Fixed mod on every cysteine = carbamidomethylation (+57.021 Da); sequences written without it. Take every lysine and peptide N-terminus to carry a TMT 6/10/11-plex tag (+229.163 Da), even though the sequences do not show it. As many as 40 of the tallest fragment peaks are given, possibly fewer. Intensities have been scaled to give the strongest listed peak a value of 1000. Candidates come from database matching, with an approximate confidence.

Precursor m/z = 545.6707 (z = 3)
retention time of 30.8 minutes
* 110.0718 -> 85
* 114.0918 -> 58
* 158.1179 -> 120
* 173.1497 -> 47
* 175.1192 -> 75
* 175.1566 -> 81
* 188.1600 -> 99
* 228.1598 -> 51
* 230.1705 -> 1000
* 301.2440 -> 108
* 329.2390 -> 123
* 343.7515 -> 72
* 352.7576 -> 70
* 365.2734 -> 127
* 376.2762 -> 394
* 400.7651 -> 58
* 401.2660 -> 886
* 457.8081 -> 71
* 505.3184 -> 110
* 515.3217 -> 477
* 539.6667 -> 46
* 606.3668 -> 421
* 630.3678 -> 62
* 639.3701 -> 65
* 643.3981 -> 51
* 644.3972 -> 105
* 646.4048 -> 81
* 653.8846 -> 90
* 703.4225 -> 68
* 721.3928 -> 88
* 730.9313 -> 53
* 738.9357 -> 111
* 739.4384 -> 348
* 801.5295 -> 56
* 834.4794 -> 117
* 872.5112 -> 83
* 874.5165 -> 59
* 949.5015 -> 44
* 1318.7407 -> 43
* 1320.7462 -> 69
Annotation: 376.28 = y1 +K; 505.32 = y2 +E; 606.37 = y3 +T; 721.39 = y4 +D; 834.48 = y5 +L; 949.50 = y6 +D; 653.88 = y7²⁺ +K; 329.24 = b1 +V; 343.75 = b2²⁺ +K; 801.53 = b3 +D; 401.27 = b3²⁺; 457.81 = b4²⁺ +L; 515.32 = b5²⁺ +D; 630.37 = b7²⁺ +TE; 301.24 = a1; 539.67 = precursor-H2O³⁺; 230.17 = cleaved tag
Match: VKDLDTEK (confidence 0.99)
PTMs: only the fixed ones; Calculated monoisotopic mass: 1633.9859 Da; Protein: Plexin-D1 (Plxnd1, Q3UH93); Residues: 1665-1672; Taxon: Mus musculus

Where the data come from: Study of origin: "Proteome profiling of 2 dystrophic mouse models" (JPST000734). Sample organism: Mus musculus. Enzyme: trypsin. Mass spectrometer: Q Exactive. Fragmentation method: HCD.